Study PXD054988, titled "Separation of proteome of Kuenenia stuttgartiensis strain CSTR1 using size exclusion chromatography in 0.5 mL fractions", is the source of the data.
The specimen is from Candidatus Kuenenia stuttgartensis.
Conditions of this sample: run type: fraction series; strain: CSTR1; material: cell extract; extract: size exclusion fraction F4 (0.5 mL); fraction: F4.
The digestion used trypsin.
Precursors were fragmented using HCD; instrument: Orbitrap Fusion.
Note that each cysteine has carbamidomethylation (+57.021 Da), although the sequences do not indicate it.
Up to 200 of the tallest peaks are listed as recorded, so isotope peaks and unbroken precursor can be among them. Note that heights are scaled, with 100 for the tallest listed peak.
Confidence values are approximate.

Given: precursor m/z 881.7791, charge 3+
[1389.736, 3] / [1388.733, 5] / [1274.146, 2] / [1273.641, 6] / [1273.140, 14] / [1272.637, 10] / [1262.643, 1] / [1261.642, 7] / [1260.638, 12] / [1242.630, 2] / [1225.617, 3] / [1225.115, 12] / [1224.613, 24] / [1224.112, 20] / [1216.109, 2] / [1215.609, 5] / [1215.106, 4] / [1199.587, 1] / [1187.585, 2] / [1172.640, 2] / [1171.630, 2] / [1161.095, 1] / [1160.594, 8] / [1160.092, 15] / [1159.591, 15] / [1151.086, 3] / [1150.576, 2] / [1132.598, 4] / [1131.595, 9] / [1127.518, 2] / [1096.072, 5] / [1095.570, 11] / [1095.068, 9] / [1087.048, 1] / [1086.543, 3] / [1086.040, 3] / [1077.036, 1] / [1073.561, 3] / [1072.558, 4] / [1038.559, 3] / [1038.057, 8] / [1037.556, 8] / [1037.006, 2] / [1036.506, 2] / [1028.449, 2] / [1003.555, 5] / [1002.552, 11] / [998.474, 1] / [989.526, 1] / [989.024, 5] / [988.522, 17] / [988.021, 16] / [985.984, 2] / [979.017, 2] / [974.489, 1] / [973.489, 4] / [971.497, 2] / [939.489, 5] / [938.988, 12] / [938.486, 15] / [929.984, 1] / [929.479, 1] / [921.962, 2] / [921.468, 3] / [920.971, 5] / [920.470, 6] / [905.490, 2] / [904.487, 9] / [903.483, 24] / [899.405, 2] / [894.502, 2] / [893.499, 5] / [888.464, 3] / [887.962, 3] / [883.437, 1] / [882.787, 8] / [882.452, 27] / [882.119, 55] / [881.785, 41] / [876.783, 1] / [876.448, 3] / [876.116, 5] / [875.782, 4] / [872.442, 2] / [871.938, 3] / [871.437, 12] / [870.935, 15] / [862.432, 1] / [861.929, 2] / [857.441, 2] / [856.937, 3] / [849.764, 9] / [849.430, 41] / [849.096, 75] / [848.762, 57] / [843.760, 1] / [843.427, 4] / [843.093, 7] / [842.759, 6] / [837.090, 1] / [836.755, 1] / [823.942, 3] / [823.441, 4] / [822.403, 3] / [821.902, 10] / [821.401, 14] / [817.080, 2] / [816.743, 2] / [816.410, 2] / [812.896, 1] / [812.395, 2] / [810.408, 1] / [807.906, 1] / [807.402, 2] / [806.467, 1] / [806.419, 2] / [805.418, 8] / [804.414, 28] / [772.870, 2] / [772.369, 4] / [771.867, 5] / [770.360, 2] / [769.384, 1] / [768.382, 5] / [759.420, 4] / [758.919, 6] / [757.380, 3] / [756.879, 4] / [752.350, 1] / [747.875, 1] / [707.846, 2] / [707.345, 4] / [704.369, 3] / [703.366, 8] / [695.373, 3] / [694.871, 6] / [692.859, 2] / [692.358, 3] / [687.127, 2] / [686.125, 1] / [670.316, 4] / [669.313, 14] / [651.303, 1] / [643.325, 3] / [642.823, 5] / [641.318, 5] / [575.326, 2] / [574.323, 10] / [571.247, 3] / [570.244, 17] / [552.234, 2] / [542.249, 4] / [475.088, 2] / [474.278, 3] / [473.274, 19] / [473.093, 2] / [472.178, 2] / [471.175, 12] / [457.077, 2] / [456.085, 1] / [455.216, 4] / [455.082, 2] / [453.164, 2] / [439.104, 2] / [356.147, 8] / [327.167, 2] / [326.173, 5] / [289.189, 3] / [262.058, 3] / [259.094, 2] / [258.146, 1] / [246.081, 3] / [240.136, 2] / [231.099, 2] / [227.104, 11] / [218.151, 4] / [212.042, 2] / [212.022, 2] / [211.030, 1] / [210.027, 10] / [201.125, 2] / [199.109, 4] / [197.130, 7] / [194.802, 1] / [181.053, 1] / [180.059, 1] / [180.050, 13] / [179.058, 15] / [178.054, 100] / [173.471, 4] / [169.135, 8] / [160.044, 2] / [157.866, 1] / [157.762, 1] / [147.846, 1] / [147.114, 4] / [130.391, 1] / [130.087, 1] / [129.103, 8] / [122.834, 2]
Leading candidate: VPEEDVVTEEKKEEVVTETPSAAK, probability 99%
PTMs: none; Intensity explained: 79%; Cleavages seen: 22 of 23; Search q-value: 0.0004
Assignments: 129.103 [y1-H2O], 130.087 [y1-NH3], 147.114 [y1], 169.135 [a2], 197.130 [b2], 199.109 [internal-TP], 201.125 [y2-NH3], 218.151 [y2], 227.104 [internal-PE], 231.099 [internal-TE], 240.136 [internal-EK-H2O], 258.146 [internal-EK], 259.094 [internal-EE], 289.189 [y3], 326.173 [b3], 327.167 [internal-PSAA], 356.147 [internal-PEE], 455.216 [b4], 471.175 [internal-PEED], 472.178 [internal-PEED isotope], 473.274 [y5], 474.278 [y5 isotope], 542.249 [a5], 552.234 [b5-H2O], 570.244 [b5], 571.247 [b5 isotope], 574.323 [y6], 575.326 [y6 isotope], 641.318 [a6], 651.303 [b6-H2O], 669.313 [b6], 670.316 [b6 isotope], 692.358 [b12^2], 692.859 [b12^2 isotope], 694.871 [y13^2], 695.373 [y13^2 isotope], 703.366 [y7], 704.369 [y7 isotope], 747.875 [b13-H2O^2], 756.879 [b13^2], 757.380 [b13^2 isotope], 758.919 [y14^2], 759.420 [y14^2 isotope], 768.382 [b7], 769.384 [b7 isotope], 804.414 [y8], 805.418 [y8 isotope], 806.419 [y8 2nd isotope], 812.395 [b14-H2O^2], 812.896 [b14-H2O^2 isotope], 816.410 [y22^3], 816.743 [y22^3 isotope], 817.080 [y22^3 2nd isotope], 821.401 [b14^2], 821.902 [b14^2 isotope], 822.403 [b14^2 2nd isotope], 823.441 [y15^2], 823.942 [y15^2 isotope], 848.762 [y23^3], 849.096 [y23^3 isotope], 849.430 [y23^3 2nd isotope], 849.764 [y23^3 3rd isotope], 861.929 [b15-H2O^2], 862.432 [b15-H2O^2 isotope], 870.935 [b15^2], 871.437 [b15^2 isotope], 871.938 [b15^2 2nd isotope], 872.442 [b15^2 3rd isotope], 875.782 [parent-H2O^3], 876.116 [parent-H2O^3 isotope], 876.448 [parent-H2O^3 2nd isotope], 876.783 [parent-H2O^3 3rd isotope], 881.785 [parent^3], 882.119 [parent^3 isotope], 882.452 [parent^3 2nd isotope], 882.787 [parent^3 3rd isotope], 887.962 [y16^2], 888.464 [y16^2 isotope], 903.483 [y9], 904.487 [y9 isotope], 905.490 [y9 2nd isotope], 920.470 [b16^2], 920.971 [b16^2 isotope], 921.468 [b16^2 2nd isotope], 921.962 [b16^2 3rd isotope], 929.479 [y17-H2O^2], 929.984 [y17-H2O^2 isotope], 938.486 [y17^2], 938.988 [y17^2 isotope], 939.489 [y17^2 2nd isotope], 979.017 [y18-H2O^2], 988.021 [y18^2], 988.522 [y18^2 isotope], 989.024 [y18^2 2nd isotope], 989.526 [y18^2 3rd isotope], 998.474 [b9], 1002.552 [y10], 1003.555 [y10 isotope], 1037.556 [y19^2], 1038.057 [y19^2 isotope], 1038.559 [y19^2 2nd isotope], 1077.036 [b19-H2O^2], 1086.040 [b19^2], 1086.543 [b19^2 isotope], 1087.048 [b19^2 2nd isotope], 1095.068 [y20^2], 1095.570 [y20^2 isotope], 1096.072 [y20^2 2nd isotope], 1127.518 [b10], 1131.595 [y11], 1132.598 [y11 isotope], 1150.576 [y21-H2O^2], 1151.086 [y21-H2O^2 isotope], 1159.591 [y21^2], 1160.092 [y21^2 isotope], 1160.594 [y21^2 2nd isotope], 1161.095 [y21^2 3rd isotope], 1215.106 [y22-H2O^2], 1215.609 [y22-H2O^2 isotope], 1216.109 [y22-H2O^2 2nd isotope], 1224.112 [y22^2], 1224.613 [y22^2 isotope], 1225.115 [y22^2 2nd isotope], 1225.617 [y22^2 3rd isotope], 1242.630 [y12-H2O], 1260.638 [y12], 1261.642 [y12 isotope], 1262.643 [y12 2nd isotope], 1272.637 [y23^2], 1273.140 [y23^2 isotope], 1273.641 [y23^2 2nd isotope], 1274.146 [y23^2 3rd isotope], 1388.733 [y13], 1389.736 [y13 isotope]